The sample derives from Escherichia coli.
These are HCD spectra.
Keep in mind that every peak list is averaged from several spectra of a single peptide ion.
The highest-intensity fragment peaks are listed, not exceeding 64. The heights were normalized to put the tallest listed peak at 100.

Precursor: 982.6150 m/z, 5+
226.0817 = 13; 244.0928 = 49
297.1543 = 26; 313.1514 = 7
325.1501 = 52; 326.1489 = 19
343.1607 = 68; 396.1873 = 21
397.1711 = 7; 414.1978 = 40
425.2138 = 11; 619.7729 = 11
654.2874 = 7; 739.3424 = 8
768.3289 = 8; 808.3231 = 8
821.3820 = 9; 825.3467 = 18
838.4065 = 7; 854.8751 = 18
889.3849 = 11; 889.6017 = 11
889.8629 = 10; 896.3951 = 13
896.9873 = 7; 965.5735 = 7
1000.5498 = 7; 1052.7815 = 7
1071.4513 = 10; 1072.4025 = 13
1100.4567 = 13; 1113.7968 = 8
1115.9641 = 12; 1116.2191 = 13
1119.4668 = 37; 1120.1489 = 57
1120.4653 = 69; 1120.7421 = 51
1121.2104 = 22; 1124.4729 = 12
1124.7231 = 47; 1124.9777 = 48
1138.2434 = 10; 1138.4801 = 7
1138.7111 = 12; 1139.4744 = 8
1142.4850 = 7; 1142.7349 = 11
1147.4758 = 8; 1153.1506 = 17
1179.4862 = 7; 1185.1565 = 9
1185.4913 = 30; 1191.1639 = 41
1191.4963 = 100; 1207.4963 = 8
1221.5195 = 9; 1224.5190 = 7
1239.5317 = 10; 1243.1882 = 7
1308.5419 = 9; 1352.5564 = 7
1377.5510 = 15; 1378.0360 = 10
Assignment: ENVAPNNVDNN[+0.9840]GVNTGSGGTMLHSDGSSMNNDGMTKDEEHKNTMC[+57.0215]K 35%; else ENVAPNNVDNNGVNTGSGGTMLHSDGSSMNN[+0.9840]DGMTKDEEHKNTMC[+57.0215]K 15%; else ENVAPNNVDNNGVNTGSGGTMLHSDGSSMN[+0.9840]NDGMTKDEEHKNTMC[+57.0215]K 15%; else ENVAPNNVDNNGVN[+0.9840]TGSGGTMLHSDGSSMNNDGMTKDEEHKNTMC[+57.0215]K 10%; else other 25%
The doubt is over which residue is modified.
Identified fragments (first sequence):
ion	m/z
y33³⁺ iso1	1191.4963
b3	343.1607
b3-H2O	325.1501
b2	244.0928
y33³⁺	1191.1639
b4	414.1978
y31³⁺	1119.4668
b4-H2O	396.1873
PNN internal	326.1489
y14²⁺	854.8751
y32³⁺	1153.1506
b2-H2O	226.0817
y30³⁺	1100.4567
PNNV internal	425.2138
b12	1239.5317
y29³⁺	1071.4513
y23²⁺	1308.5419
b8-NH3	821.3820
b12-H2O	1221.5195
b7	739.3424
y21²⁺	1207.4963
b4-NH3	397.1711
b8	838.4065
y35³⁺	1243.1882
PNNVDN internal	654.2874